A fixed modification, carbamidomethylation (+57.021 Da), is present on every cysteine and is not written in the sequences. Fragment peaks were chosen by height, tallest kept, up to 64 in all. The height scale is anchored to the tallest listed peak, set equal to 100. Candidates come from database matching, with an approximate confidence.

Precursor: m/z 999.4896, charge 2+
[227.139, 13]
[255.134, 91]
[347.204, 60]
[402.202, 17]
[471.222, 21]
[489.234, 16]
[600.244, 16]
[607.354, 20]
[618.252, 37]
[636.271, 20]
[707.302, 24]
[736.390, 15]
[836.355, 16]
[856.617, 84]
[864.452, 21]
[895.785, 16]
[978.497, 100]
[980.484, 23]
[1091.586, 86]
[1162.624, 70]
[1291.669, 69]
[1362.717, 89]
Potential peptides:
* (+26.02)-LDFSM(+15.99)AEALNQEFLATR (prob. 90%)
Modifications: an acetaldehyde adduct on the N-terminus and oxidation on M5
Theoretical neutral mass: 1996.9564 Da
Precursor error: +4.1 ppm
Share of listed intensity explained: 85%
Order taken from the database: L1-D2, F13-L14, A15-R17
Fragment annotation: a2 = 227.14, b2 = 255.13, y3 = 347.20, b3 = 402.20, b4-H2O = 471.22, b4 = 489.23, y5 = 607.35, b5-H2O = 618.25, b5 = 636.27, b6 = 707.30, y6 = 736.39, b7 = 836.36, y7 = 864.45, y8 = 978.50, y9 = 1091.59, y10 = 1162.62, y11 = 1291.67, y12 = 1362.72

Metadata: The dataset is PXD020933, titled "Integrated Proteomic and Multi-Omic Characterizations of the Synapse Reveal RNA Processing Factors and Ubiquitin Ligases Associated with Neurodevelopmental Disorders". The study covers Homo sapiens and Mus musculus. Recorded for this sample: strain: hiPSC-derived induced neurons; material: induced neurons; time: 3 weeks; extract: postsynaptic density fraction. Peptides were generated by digestion with trypsin. Instrument: Q Exactive; fragmentation: HCD.